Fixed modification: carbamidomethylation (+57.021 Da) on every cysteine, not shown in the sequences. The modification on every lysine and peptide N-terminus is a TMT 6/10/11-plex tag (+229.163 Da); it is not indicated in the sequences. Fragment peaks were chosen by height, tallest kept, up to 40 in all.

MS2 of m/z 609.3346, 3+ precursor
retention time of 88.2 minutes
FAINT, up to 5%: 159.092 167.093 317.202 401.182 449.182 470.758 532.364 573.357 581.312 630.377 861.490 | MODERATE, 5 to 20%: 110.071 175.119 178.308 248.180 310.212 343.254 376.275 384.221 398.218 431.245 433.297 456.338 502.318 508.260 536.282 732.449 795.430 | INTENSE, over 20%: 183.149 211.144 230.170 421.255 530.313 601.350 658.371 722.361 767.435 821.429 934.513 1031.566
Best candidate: SNVAGHPLVWDFVR, 0.99
Modifications: only the fixed ones | Formula: C82[13C]4H129N22[15N]O21 | Theoretical neutral mass: 1824.9838 Da | Error: -1.0 ppm | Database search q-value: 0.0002 | Protein: Aminopeptidase N (Anpep, P97449) | Residues: 867-880 | Organism: Mus musculus | Measured neutral mass: 1824.982 Da | Stretches of unproven order: F12-V13
Peaks accounted for: 658.37 = b5 | 1031.57 = y8 | 821.43 = y6 | 601.35 = b4 | 722.36 = y5 | 530.31 = b3 | 421.26 = y3 | 934.51 = y7 | 230.17 = tag ion | 183.15 = int PL-CO | 211.14 = int PL | 767.44 = a6 | 431.25 = b2 | 110.07 = imm(H) | 502.32 = a3 | 795.43 = b6 | 398.22 = b6(2+) | 175.12 = y1 | 310.21 = int PLV | 536.28 = y4 | 449.18 = int WDF | 573.36 = a4 | 159.09 = imm(W) | 401.18 = int VWD | 317.20 = b1 | 630.38 = a5

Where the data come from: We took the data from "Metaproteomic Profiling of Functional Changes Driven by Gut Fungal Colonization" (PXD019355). Species of origin: Mus musculus. Experimental condition: material: jejunal tissue. Protease for the digest: trypsin. Measured on Orbitrap Fusion Lumos (HCD).